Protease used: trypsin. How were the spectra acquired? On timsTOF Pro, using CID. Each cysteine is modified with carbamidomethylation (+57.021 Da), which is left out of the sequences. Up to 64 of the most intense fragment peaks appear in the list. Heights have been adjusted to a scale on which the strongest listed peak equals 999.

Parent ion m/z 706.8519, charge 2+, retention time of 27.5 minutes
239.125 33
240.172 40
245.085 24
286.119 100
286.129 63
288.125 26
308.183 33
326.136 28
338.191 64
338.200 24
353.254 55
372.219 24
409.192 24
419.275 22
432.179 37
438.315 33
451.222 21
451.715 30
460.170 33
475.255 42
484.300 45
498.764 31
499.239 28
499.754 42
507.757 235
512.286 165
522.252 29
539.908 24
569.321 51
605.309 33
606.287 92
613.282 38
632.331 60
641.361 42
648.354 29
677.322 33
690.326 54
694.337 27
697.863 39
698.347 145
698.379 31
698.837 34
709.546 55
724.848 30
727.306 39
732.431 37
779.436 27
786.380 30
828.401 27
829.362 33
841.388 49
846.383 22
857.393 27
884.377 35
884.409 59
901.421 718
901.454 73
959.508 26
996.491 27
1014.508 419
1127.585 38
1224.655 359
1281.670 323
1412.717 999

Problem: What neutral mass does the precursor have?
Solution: Neutral mass: 1411.689 Da; formula: (m/z − 1.00728) × 2.

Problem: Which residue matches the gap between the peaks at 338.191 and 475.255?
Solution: Delta = 137.064; match: histidine (H) (residue mass 137.059).

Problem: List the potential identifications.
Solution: MGPILGHTMHYR (confidence 0.99)

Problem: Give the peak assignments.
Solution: 286.119 b3, 338.191 y2, 451.222 y7²⁺, 475.255 y3, 484.300 a5, 499.239 y8-NH3²⁺, 507.757 y8²⁺, 512.286 b5, 569.321 b6, 606.287 y4, 632.331 y11-H2O²⁺, 697.863 parent-H2O²⁺, 698.347 parent-NH3²⁺, 884.377 y7-NH3, 901.421 y7, 996.491 y8-H2O, 1014.508 y8, 1127.585 y9, 1224.655 y10, 1281.670 y11, 1412.717 parent

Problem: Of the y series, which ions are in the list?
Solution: y2, y3, y4, y7, y8, y9, y10 and y11.

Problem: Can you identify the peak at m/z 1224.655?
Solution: The identity of the m/z 1224.655 peak is y10: the last 10 residues (PILGHTMHYR), charge 1+.

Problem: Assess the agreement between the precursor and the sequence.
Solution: That is an error of +2.8 ppm, since the calculated m/z is 706.8499.